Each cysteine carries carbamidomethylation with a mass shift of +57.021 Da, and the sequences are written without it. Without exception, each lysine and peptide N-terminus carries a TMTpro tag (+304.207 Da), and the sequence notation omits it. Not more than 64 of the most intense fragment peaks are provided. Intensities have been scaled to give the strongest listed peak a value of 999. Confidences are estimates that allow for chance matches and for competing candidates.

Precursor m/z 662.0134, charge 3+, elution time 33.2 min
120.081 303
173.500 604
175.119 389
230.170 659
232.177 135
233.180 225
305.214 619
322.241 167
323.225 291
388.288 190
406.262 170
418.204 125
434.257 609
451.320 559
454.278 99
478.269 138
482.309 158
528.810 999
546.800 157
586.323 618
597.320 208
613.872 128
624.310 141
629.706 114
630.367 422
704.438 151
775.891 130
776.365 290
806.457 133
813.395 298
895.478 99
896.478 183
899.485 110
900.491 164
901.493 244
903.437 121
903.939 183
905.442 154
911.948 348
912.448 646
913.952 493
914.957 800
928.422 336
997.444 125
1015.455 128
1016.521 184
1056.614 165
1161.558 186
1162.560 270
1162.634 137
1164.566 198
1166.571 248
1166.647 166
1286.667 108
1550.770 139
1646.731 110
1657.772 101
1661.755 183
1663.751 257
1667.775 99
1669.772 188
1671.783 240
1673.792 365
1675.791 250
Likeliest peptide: EYTDDSFTNRK
Confidence in the match: 0.99
Elemental formula: C74[13C]14H136N18[15N]4O29
Monoisotopic mass: 1983.0195 Da
Error: -0.6 ppm
From protein: Ceruloplasmin (Cp, P13635)
Taxon: Rattus norvegicus
Neutral mass: 1983.018 Da
Stretches of unproven order: F7-R10
Interpreted peaks:
  451.320 y1
  1056.614 y6
  528.810 y6++
  586.323 y7++
  1286.667 y8
  1550.770 y10
  775.891 y10++
  434.257 b1
  597.320 b2
  813.395 b4
  928.422 b5
  1015.455 b6
  704.438 y3-NH3
  997.444 b6-H2O
  406.262 a1
  120.081 imm. F
  305.214 whole tag

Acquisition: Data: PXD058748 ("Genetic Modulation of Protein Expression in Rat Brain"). Derived from Rattus norvegicus. The sample: material: whole brain. Peptides were generated by digestion with trypsin. Mass spectrometer Orbitrap Fusion, fragmentation HCD.